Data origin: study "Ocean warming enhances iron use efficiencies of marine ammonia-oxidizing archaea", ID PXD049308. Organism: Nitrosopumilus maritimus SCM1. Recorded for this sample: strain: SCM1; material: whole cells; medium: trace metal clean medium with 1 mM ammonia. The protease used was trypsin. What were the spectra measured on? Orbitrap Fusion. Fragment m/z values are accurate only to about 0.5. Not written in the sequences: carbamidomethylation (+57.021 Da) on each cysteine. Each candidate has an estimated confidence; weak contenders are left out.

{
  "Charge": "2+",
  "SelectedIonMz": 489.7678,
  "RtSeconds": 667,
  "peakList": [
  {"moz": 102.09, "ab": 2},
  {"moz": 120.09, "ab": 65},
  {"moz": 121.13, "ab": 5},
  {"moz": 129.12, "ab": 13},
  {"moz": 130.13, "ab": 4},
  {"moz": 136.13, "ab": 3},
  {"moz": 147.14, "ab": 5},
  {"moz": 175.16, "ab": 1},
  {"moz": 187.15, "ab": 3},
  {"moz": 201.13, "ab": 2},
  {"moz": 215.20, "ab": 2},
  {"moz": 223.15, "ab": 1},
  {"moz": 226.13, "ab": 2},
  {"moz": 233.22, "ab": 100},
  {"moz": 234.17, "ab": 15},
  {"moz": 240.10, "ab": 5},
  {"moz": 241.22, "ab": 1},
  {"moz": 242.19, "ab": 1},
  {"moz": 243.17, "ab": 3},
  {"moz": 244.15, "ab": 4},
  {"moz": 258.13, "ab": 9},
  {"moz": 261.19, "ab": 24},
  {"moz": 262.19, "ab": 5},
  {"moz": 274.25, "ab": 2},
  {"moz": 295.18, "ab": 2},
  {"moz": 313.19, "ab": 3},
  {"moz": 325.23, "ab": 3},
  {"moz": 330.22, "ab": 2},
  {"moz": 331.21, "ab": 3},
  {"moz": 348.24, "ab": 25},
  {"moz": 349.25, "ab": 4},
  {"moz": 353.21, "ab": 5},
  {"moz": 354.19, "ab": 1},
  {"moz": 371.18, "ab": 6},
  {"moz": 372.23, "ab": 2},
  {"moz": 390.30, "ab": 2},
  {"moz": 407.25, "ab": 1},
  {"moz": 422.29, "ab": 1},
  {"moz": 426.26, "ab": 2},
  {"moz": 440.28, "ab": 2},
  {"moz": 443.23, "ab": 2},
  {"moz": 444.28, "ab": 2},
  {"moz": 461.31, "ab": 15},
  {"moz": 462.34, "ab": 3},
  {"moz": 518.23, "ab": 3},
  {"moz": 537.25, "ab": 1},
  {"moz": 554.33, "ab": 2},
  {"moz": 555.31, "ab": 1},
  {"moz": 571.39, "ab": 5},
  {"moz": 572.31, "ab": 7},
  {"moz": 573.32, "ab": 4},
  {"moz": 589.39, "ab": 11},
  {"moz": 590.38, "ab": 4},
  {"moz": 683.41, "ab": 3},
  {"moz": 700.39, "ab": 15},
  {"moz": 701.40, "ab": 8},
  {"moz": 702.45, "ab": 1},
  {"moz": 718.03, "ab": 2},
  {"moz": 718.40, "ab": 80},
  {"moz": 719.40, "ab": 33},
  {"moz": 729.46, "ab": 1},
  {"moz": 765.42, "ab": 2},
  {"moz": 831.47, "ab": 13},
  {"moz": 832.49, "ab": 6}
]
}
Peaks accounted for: y1 +K = 147.14 | y3 +SN = 348.24 | y4 +I = 461.31 | y5 +Q = 589.39 | y6 +E = 718.40 | y7 +I = 831.47 | b3 +FIE = 390.30 | b4 +Q = 518.23 | b7 +ISN = 832.49 | y1-H2O = 129.12 | y3-H2O = 330.22 | y3-NH3 = 331.21 | y4-H2O = 443.23 | y5-H2O = 571.39 | y5-NH3 = 572.31 | a2 = 233.22 | y2 or b2 = 261.19 | b6-H2O or y6-H2O = 700.39 | y4 isotope = 462.34 | y5 isotope = 590.38 | y6 isotope = 719.40
Interpretation: FIEQISNK [very high]
Mods: none
Calculated mass: 977.5182 Da
Mass error: +2.9 ppm
From protein: Polysaccharide biosynthesis protein CapD (Nmar_0146, A9A1S5)
Location: 178-185
Precursor neutral mass: 977.521 Da